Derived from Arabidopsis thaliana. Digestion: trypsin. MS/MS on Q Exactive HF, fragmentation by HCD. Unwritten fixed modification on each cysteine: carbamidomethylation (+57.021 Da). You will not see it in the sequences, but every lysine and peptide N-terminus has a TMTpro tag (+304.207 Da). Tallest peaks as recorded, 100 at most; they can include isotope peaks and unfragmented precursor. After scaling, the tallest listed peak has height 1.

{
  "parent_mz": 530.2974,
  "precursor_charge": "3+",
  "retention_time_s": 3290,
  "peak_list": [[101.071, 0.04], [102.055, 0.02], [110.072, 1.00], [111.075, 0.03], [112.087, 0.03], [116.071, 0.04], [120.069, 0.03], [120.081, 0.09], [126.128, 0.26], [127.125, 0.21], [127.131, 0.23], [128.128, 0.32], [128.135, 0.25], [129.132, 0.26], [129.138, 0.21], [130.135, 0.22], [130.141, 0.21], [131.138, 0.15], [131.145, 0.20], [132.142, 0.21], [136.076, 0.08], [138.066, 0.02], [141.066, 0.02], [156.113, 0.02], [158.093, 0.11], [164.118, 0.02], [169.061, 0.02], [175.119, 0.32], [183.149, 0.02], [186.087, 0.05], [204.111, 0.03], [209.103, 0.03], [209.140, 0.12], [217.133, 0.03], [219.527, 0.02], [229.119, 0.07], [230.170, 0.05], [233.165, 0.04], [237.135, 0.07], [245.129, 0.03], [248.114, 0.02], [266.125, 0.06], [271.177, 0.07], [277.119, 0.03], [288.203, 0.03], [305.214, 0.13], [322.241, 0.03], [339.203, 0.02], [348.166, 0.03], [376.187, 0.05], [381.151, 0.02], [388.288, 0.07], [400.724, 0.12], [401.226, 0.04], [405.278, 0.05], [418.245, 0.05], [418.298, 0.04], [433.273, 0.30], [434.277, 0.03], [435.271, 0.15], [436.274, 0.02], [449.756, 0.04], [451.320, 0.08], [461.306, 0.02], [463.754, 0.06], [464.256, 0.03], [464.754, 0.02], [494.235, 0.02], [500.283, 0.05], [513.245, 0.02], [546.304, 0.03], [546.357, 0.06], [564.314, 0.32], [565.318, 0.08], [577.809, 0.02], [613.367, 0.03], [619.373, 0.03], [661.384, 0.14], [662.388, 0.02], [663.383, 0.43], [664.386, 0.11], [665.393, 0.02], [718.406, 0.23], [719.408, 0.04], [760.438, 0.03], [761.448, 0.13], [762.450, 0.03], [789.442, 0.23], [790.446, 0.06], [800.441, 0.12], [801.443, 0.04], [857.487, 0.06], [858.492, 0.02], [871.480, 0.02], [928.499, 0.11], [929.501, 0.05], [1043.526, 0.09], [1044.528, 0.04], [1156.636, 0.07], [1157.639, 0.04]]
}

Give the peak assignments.
175.119 -> y1 +R; 288.203 -> y2 +L; 435.271 -> y3 +F; 564.314 -> y4 +E; 663.383 -> y5 +V; 800.441 -> y6 +H; 400.724 -> y6^2; 871.480 -> y7 +A; 928.499 -> y8 +G; 1043.526 -> y9 +D; 433.273 -> b1 +Q; 546.357 -> b2 +L; 661.384 -> b3 +D; 718.406 -> b4 +G; 789.442 -> b5 +A; 463.754 -> b6^2 +H; 577.809 -> b8^2 +VE; 158.093 -> y1-17; 271.177 -> y2-17; 418.245 -> y3-17; 546.304 -> y4-18; 405.278 -> a1; 761.448 -> a5; 209.103 -> internal AH; 209.140 -> internal HV-28; 229.119 -> internal LD; 237.135 -> internal HV; 266.125 -> internal GAH; 277.119 -> internal EF; 376.187 -> internal VEF; 381.151 -> internal DGAH; 513.245 -> internal HVEF; 101.071 -> imm Q; 102.055 -> imm E; 110.072 -> imm H; 112.087 -> imm R-17; 120.081 -> imm F; 305.214 -> tag ion; 126.128 -> reporter; 127.125 -> reporter; 127.131 -> reporter; 128.128 -> reporter; 128.135 -> reporter; 129.132 -> reporter; 129.138 -> reporter; 130.135 -> reporter; 130.141 -> reporter; 131.138 -> reporter; 131.145 -> reporter; 132.142 -> reporter; 111.075 -> imm H isotope; 401.226 -> y6^2 isotope; 434.277 -> b1 isotope; 436.274 -> y3 isotope; 464.256 -> b6^2 isotope; 464.754 -> b6^2 2nd isotope; 565.318 -> y4 isotope; 662.388 -> b3 isotope; 664.386 -> y5 isotope; 665.393 -> y5 2nd isotope; 719.408 -> b4 isotope; 762.450 -> a5 isotope; 790.446 -> b5 isotope; 801.443 -> y6 isotope; 929.501 -> y8 isotope; 1044.528 -> y9 isotope

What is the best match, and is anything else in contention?
QLDGAHVEFLR
ID confidence: confident, 99%

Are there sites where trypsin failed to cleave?
Zero missed sites.

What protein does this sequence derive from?
Phospho-2-dehydro-3-deoxyheptonate aldolase 2, chloroplastic (DHS2, Q00218), residues 318 to 328 (shared; other genes: 9).